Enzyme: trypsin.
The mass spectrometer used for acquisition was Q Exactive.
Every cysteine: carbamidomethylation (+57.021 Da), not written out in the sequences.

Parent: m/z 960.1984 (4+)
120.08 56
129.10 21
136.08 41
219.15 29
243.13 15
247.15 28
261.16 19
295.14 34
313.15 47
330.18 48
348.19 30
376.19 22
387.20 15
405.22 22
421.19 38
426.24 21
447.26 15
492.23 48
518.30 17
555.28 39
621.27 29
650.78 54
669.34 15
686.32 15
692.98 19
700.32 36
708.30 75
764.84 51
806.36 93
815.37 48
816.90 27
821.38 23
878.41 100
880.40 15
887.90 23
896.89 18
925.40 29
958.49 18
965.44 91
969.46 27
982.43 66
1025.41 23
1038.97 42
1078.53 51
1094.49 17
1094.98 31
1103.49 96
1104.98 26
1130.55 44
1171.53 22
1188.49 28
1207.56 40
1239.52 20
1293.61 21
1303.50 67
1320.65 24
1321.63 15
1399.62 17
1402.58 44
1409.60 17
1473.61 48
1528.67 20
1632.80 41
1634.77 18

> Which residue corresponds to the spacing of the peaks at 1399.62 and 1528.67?
Between the peaks lies a gap of 129.05, matching glutamate (E), for which the residue mass is 129.04.

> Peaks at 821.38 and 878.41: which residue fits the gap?
Observed 57.03, residue mass 57.02, matched to glycine (G).

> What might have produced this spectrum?
RPASEQHYSDEVETYGNLEPSQLELSGLSEACNK, firm

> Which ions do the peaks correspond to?
  878.41 y8
  1103.49 b19^2
  806.36 b14-18^2
  965.44 y9
  708.30 y6
  982.43 b17^2
  650.78 b11^2
  764.84 b13^2
  1078.53 y10
  492.23 y4
  815.37 b14^2
  313.15 int. PSQ
  1038.97 b18^2
  1632.80 y15
  136.08 immonium Y
  1207.56 y11
  555.28 int. PSQLE
  421.19 y3
  700.32 b12^2
  295.14 int. PSQ-18
  1094.98 b19-17^2
  621.27 y5
  925.40 b16^2
  816.90 y15^2
  969.46 b8
  1320.65 y12
  821.38 y7
  887.90 b15-18^2
  1171.53 b10
  426.24 int. PSQL
  129.10 y1-18
  1528.67 b13
  261.16 y2
  692.98 b18^3
  896.89 b15^2
  1399.62 b12
  1094.49 b19-18^2
  243.13 int. LE
  669.34 b6

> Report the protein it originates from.
Putative serine protease-like protein (Q8RWB6), residues 140 to 173 (shared; other genes: 2).

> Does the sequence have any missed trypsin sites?
No missed cleavages.

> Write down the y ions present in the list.
y2, y3, y4, y5, y6, y7, y8, y9, y10, y11, y12 and y15.